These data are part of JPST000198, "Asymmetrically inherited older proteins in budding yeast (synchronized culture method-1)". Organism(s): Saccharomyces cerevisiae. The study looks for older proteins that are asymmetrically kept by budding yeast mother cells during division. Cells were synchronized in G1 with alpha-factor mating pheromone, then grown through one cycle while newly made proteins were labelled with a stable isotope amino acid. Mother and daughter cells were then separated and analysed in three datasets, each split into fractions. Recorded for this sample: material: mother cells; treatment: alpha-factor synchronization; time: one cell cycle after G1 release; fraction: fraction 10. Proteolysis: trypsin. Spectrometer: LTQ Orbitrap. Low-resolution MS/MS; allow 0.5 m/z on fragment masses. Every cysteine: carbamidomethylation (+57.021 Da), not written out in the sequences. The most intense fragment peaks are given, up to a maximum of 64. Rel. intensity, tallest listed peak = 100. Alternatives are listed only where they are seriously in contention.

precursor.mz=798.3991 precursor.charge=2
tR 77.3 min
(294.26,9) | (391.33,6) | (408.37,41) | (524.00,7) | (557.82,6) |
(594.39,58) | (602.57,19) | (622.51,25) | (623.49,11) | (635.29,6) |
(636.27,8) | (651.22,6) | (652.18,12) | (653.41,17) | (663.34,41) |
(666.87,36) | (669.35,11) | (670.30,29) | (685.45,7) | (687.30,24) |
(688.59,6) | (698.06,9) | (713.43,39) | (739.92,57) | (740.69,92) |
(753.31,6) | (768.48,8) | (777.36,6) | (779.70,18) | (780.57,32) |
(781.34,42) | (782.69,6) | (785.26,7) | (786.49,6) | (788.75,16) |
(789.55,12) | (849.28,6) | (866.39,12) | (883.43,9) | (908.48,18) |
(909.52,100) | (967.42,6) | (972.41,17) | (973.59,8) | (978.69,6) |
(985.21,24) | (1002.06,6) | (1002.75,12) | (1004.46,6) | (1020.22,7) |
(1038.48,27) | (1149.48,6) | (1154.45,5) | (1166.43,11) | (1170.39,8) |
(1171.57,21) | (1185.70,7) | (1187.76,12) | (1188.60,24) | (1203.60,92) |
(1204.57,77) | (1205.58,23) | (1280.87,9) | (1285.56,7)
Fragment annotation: 713.43 is y5 | 909.52 is y7 +PV | 1038.48 is y8 +E | 1166.43 is y9 +Q | 1280.87 is y10 +N | 698.06 is y11++ +N | 687.30 is b6 | 883.43 is b8 +PV | 1149.48 is y9-NH3 | 669.35 is b6-H2O | 670.30 is b6-NH3 | 866.39 is b8-NH3
Assignment: SNNNQEPVLWNFK[+6.0201]
Conf.: 0.99
Competing matches: n/a
Modifications: a heavy SILAC label on K13
Formula: C65[13C]6H104N20O22
Calculated mass: 1594.7835 Da
Backbone bonds with an ion: 6 of 12
Protein: Protein transport protein TIP20 (TIP20, P33891)
Residues: 230-242
Taxon: Saccharomyces cerevisiae
Residues whose order the peaks leave open: S1-N2, P7-V8, L9-K13